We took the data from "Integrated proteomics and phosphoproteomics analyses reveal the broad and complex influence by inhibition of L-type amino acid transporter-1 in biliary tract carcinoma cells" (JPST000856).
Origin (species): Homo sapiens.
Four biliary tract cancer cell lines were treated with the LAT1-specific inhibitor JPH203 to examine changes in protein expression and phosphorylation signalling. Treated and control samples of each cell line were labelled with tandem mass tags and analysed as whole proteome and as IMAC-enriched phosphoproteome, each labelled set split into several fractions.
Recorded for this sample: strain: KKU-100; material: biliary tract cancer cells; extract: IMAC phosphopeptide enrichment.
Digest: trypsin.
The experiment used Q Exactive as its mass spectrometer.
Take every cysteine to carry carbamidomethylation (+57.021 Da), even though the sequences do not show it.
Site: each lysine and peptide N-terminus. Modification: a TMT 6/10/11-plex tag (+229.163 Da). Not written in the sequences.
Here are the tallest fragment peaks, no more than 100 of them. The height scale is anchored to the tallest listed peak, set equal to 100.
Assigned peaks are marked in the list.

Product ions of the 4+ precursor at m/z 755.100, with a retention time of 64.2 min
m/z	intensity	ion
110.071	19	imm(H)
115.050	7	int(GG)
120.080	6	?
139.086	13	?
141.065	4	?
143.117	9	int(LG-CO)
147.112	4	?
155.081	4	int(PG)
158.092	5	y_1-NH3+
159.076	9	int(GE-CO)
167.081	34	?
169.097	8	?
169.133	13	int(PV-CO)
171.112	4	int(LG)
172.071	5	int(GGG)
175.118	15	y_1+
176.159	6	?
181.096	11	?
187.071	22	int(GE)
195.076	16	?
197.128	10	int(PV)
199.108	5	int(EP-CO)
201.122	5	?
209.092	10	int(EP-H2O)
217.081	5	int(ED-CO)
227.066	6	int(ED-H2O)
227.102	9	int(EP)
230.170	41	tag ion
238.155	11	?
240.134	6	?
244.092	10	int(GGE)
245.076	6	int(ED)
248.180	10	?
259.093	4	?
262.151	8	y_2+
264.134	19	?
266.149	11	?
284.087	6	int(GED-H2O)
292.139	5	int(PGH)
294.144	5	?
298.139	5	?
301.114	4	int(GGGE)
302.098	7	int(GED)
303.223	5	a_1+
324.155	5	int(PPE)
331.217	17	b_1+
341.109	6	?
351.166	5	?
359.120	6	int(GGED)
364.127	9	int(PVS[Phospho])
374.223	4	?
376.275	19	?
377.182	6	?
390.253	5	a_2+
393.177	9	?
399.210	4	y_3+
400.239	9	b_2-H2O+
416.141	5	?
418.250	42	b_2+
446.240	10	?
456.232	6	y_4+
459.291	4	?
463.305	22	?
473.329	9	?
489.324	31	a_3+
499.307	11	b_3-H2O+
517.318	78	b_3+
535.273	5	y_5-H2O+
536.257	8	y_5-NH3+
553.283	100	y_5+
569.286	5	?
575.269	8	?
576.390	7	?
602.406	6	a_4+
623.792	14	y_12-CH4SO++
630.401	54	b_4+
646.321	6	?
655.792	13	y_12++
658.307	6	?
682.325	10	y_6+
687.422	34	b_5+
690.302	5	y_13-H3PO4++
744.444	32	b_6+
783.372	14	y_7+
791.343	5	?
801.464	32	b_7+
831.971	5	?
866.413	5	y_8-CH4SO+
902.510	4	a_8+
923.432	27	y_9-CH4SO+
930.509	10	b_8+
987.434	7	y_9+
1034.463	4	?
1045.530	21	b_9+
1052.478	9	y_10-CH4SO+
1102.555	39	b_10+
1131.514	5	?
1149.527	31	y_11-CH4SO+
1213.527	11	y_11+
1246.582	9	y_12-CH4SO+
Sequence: TSVLGGGEDGIEPVS[Phospho]PPEGM[Oxidation]TEPGHSR [confident]
Calculated monoisotopic mass: 3016.3688 Da
Explained intensity: 75%
Cleavages seen: 20 of 26
Source protein: Nuclear receptor corepressor 2 (NCOR2, Q9Y618)
Protein's organism: Homo sapiens
Measured neutral mass: 3016.371 Da